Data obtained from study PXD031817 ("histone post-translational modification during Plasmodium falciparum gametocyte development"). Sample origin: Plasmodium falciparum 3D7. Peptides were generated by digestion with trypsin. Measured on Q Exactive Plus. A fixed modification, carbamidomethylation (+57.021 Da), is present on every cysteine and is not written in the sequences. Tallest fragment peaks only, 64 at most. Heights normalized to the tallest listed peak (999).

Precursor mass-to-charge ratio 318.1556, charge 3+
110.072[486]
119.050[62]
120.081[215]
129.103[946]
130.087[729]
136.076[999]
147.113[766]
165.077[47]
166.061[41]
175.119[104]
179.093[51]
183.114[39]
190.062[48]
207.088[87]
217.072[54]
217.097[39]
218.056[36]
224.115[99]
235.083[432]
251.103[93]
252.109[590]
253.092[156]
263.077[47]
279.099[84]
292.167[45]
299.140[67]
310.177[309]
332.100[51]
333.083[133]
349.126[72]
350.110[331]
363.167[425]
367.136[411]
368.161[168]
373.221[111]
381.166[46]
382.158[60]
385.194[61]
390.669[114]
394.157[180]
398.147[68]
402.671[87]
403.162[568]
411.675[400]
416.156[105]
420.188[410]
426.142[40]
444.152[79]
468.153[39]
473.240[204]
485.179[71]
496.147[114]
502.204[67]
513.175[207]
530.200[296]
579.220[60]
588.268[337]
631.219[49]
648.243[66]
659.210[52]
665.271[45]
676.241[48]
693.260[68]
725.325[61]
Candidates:
1) INHDYYK, 99%
Elemental formula: C44H61N11O13
Precursor error: -0.1 ppm
Matched intensity: 65%
Bond coverage: 6 of 6
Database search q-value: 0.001
Species: Plasmodium falciparum
Stretches of unproven order: none
Fragment annotation:
m/z 110.07: H immonium
m/z 129.10: y1-18
m/z 130.09: y1-17
m/z 136.08: Y immonium
m/z 147.11: y1
m/z 224.12: NH-28 internal
m/z 251.10: DY-28 internal
m/z 252.11: NH internal
m/z 253.09: HD internal
m/z 279.10: DY internal
m/z 292.17: y2-18
m/z 310.18: y2
m/z 363.17: y5(2+)
m/z 367.14: NHD internal
m/z 411.68: y6-17(2+)
m/z 416.16: HDY internal
m/z 420.19: y6(2+)
m/z 473.24: y3
m/z 530.20: NHDY internal
m/z 579.22: HDYY internal
m/z 588.27: y4
m/z 725.33: y5